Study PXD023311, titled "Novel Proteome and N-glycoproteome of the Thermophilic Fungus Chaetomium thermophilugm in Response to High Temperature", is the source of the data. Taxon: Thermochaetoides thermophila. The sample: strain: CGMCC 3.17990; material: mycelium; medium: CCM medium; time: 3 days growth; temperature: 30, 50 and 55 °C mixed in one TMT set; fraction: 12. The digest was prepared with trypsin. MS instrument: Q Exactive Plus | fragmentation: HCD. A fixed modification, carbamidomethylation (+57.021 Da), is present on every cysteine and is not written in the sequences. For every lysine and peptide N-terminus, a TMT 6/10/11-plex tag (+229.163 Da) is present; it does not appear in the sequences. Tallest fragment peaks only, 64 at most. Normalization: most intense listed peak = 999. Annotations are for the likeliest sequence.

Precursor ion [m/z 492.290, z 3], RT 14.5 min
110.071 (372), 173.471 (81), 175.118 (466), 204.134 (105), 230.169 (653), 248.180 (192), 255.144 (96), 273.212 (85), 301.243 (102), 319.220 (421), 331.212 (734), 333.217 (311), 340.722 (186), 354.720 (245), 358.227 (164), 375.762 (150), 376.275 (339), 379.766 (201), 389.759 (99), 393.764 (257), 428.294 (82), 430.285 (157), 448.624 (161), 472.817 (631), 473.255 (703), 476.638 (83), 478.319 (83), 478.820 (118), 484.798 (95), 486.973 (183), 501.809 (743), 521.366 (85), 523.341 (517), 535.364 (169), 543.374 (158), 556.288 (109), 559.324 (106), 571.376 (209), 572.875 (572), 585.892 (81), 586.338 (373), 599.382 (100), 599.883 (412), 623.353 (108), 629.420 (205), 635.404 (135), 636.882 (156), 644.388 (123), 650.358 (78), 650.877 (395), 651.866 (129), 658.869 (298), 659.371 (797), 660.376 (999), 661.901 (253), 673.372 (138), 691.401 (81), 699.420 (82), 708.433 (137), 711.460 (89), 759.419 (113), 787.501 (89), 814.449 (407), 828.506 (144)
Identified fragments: y1 +R = 175.118, y3++ +KE = 331.212, y6++ +LID = 501.809, y7++ +D = 559.324, b1 +Q = 358.227, b2 +D = 473.255, b3 +L = 586.338, b4 +I = 699.420, b5 +D = 814.449, b7++ +KE = 650.877, y3-NH3 = 644.388, y4-NH3 = 759.419, intact tag = 230.169
Peptide call: QDLIDKER [98%]
Mods: only the fixed ones | Formula: C58[13C]8H113N15[15N]2O20 | Matched intensity: 31% | Bonds covered: 6 of 7 | Source protein: Geranylgeranyl transferase type-2 subunit beta (CTHT_0057280, G0SCH8) | Taxon: Chaetomium thermophilum | Order taken from the database: K6-E7